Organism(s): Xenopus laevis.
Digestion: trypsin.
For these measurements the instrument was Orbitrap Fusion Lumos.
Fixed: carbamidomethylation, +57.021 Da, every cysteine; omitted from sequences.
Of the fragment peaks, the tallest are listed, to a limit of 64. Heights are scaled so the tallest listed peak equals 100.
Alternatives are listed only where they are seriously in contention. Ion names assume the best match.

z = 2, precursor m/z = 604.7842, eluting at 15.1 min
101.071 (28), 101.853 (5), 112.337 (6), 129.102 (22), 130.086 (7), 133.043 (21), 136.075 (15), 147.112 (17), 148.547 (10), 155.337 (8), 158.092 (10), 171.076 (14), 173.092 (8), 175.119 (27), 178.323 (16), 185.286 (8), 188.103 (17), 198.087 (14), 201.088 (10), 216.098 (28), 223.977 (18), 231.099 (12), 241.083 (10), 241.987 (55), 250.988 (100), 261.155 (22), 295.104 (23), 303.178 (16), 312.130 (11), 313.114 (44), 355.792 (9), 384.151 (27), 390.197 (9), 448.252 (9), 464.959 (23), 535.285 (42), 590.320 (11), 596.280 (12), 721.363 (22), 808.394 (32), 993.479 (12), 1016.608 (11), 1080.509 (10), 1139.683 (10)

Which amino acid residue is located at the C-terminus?
R = arginine.

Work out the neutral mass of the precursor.
Result 1207.554 Da; calc: (m/z − 1.00728) × 2.

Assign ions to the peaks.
[(101.071, "a1"), (158.092, "y1-NH3"), (175.119, "y1"), (188.103, "a2"), (198.087, "b2-H2O"), (216.098, "b2"), (312.130, "b3-H2O"), (313.114, "b3-NH3"), (384.151, "b4-NH3"), (448.252, "y4"), (535.285, "y5"), (721.363, "y6"), (808.394, "y7"), (993.479, "y9"), (1080.509, "y10")]

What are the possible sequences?
  QSNASWSSSVR | very high

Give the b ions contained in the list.
b2.

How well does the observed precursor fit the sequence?
Expected m/z 604.7864; deviation -3.6 ppm.